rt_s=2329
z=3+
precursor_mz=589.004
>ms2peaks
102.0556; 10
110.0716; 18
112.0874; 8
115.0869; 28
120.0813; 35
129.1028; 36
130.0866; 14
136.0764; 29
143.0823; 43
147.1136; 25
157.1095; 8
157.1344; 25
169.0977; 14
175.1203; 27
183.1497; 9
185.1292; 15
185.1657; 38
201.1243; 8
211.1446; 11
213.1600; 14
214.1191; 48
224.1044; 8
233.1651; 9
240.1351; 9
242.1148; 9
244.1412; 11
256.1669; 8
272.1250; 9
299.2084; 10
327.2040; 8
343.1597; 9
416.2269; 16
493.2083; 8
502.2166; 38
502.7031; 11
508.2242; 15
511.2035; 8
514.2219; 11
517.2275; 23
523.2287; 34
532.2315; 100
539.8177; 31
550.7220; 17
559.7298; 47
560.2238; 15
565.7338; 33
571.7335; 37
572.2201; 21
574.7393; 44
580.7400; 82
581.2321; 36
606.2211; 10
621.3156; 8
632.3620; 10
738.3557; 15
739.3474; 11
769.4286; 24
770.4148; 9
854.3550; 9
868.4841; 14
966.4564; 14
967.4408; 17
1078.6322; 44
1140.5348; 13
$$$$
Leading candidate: AAALASTTPLVHVASVEK (90%)
Modifications: none; Explained intensity: 27%; Backbone bonds with an ion: 8 of 17; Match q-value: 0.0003; Protein match: Cytochrome c peroxidase, mitochondrial (CCP1, P00431); Residues: 62-79; Order not shown by the fragments: A5-T8, P9-L10, V13-E17
Interpreted peaks:
  214.1191 b3
  1078.6322 y10
  143.0823 b2
  129.1028 y1-18
  539.8177 y10^2
  115.0869 a2
  147.1136 y1
  769.4286 y7
  110.0716 immonium H
  868.4841 y8
  130.0866 y1-17
  102.0556 immonium E
  299.2084 a4
  632.3620 y6
  327.2040 b4
  256.1669 AAL internal

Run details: The material is from Saccharomyces cerevisiae. Recorded for this sample: material: mitochondria; genotype: fmp40 deletion; method: Orbitrap Exploris 480, DDA positive mode. The protease here was trypsin. Fragmented using HCD.